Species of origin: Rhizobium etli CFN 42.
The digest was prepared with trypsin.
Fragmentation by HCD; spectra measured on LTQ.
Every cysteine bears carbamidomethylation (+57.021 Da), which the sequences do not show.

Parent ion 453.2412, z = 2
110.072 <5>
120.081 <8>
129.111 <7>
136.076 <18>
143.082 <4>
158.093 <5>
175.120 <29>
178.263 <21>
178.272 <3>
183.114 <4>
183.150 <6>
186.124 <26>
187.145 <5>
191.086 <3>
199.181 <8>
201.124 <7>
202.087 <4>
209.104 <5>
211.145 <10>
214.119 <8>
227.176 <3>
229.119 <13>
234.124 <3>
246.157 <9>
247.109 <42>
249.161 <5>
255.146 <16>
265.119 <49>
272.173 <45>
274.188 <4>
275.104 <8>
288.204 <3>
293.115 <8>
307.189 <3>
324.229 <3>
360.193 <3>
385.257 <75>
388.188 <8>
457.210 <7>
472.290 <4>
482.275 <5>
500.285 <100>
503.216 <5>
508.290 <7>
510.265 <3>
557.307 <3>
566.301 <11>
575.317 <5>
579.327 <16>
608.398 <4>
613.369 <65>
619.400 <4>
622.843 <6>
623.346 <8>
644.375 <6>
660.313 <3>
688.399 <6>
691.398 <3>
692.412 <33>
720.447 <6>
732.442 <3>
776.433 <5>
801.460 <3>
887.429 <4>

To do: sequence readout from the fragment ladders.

Taking the precursor at m/z 453.2412 with its charge of 2+, we get a neutral mass of 904.468 Da.

y series read C-terminus first; origin at water plus a proton (19.018):
y1 175.120: +156.102 = R
y2 272.173: +97.053 = P
y3 385.257: +113.084 = L/I
y4 500.285: +115.028 = D
y5 613.369: +113.084 = L/I
y6 776.433: +163.064 = Y
Going from the last y ion to the whole peptide (MH+): 129.04 = E

Sequence matched: EYLDLPR (theoretical mass 904.465 Da). Caveat: nothing in these steps tells L from I.

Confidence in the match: almost certain, 99%
Explained peaks:
Imm-Y	136.076
y_1-NH3	158.093
y_1	175.120
internal-LP-CO	183.150
internal-LD-CO	201.124
internal-LP	211.145
internal-LD	229.119
y_2-NH3	255.146
a_2	265.119
y_2	272.173
b_2-H2O	275.104
b_2	293.115
y_5(2+)	307.189
y_3	385.257
b_3-H2O	388.188
y_4-H2O	482.275
y_4	500.285
b_4-H2O	503.216
y_5	613.369
y_6	776.433